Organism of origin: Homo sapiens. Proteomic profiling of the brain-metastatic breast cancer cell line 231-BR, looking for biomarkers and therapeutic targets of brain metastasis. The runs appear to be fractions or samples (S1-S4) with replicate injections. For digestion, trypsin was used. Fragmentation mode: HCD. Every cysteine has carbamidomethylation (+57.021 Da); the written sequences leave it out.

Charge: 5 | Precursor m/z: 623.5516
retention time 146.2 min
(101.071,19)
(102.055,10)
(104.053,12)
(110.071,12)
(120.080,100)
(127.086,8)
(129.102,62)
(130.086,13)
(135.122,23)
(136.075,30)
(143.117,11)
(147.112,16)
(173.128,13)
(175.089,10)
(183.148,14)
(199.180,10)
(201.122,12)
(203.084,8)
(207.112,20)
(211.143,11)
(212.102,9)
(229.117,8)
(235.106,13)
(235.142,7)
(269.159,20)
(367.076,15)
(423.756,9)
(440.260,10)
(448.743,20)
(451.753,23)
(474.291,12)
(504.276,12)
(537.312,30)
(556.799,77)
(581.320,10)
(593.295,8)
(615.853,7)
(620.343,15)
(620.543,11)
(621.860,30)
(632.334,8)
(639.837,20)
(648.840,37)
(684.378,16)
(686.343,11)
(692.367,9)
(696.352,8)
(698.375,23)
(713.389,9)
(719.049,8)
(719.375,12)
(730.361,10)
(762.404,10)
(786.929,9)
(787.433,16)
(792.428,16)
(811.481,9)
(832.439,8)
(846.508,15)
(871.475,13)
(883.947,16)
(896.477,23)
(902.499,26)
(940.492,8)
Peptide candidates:
1. RLIGRTWNDPSVQQDIKFLPFKVVEK: probable
Modifications: none
Formula: C144H229N39O38
Precursor error: +1.0 ppm
Intensity explained: 43%
Backbone bonds with an ion: 10 of 25
Protein: Endoplasmic reticulum chaperone BiP (HSPA5, P11021)
Protein's organism: Homo sapiens
Observed mass: 3112.722 Da
Order taken from the database: R1-D9, P10-S11, Q14-D15, K17-F18, P20-K22, V23-E25
Interpreted peaks:
mz,ion
101.071,immonium Q
102.055,immonium E
120.080,immonium F
127.086,b2-NH3^2
129.102,y1-H2O
130.086,y1-NH3
147.112,y1
423.756,y7^2
474.291,y4
504.276,int(DIKF)
556.799,b9^2
639.837,b11-H2O^2
648.840,b11^2
698.375,b12^2
719.049,b18^3
762.404,b13^2
846.508,y7
883.947,b15^2
940.492,b16^2